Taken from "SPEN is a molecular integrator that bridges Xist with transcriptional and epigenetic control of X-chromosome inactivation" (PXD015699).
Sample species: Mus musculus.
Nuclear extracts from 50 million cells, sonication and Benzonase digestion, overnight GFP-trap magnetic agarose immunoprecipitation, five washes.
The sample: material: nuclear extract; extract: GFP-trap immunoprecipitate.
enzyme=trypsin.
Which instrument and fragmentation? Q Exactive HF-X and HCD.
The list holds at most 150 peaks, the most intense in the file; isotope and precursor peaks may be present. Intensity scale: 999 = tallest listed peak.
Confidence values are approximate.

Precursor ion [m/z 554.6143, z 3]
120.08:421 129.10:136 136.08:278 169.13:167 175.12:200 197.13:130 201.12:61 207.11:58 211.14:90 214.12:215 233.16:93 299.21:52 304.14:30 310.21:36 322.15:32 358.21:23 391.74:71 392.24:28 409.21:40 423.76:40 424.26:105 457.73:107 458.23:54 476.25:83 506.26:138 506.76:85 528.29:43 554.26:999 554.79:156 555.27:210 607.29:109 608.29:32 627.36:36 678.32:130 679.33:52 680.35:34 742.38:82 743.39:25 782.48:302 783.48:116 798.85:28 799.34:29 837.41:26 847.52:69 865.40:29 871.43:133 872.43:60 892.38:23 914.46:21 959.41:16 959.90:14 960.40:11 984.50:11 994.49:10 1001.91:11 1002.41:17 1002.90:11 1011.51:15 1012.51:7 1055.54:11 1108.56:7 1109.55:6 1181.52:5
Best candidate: NRVSAVDELAMATER
Confidence: very high
Other candidates: nothing close
Precursor mass error: +0.5 ppm
Bond coverage: 8 of 14
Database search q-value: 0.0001
Source protein: E3 ubiquitin-protein ligase SHPRH (Shprh, Q7TPQ3)
Species: Mus musculus
Neutral mass: 1660.821 Da
Residues the ladder does not order: N1-A5, A12-E14
Matched peaks:
- y(1), 175.12
- y(4)-18, 458.23
- y(4), 476.25
- b(5), 528.29
- y(5), 607.29
- y(5) 13C, 608.29
- b(6), 627.36
- y(6), 678.32
- y(6) 13C, 679.33
- b(7), 742.38
- b(7) 13C, 743.39
- b(8), 871.43
- b(8) 13C, 872.43
- b(10), 1055.54